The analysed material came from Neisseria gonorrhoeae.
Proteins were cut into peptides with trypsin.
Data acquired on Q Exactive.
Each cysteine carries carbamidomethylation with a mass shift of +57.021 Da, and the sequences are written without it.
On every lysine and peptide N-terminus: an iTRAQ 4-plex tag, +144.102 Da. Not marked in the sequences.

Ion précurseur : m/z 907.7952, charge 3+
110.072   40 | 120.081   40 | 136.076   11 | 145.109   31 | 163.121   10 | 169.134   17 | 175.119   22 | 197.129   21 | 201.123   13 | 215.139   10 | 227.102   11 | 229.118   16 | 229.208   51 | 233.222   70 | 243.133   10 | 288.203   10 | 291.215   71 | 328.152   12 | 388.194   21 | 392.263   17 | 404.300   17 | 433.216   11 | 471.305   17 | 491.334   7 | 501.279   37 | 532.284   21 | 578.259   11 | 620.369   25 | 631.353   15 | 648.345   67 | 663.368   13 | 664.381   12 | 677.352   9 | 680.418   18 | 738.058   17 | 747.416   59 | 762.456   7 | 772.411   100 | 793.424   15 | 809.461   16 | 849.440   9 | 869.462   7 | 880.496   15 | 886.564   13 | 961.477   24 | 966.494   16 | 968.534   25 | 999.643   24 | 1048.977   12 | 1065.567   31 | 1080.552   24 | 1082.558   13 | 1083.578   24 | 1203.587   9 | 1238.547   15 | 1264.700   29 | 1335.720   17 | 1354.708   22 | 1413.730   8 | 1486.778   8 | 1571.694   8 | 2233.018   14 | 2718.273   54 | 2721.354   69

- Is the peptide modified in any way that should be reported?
  No reportable modification.

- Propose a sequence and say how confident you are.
  GGELFVFADLDSNFNAAEGVHVIR - high

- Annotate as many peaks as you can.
  175.119: y1+ +R
288.203: y2+ +I
680.418: y6+
809.461: y7+ +E
880.496: y8+ +A
1065.567: y10+ +NA
1413.730: y13+ +SNF
388.194: b3+ +GGE
501.279: b4+ +L
648.345: b5+ +F
747.416: b6+ +V
1080.552: b9+ +FAD
110.072: Imm-H
120.081: Imm-F
145.109: whole tag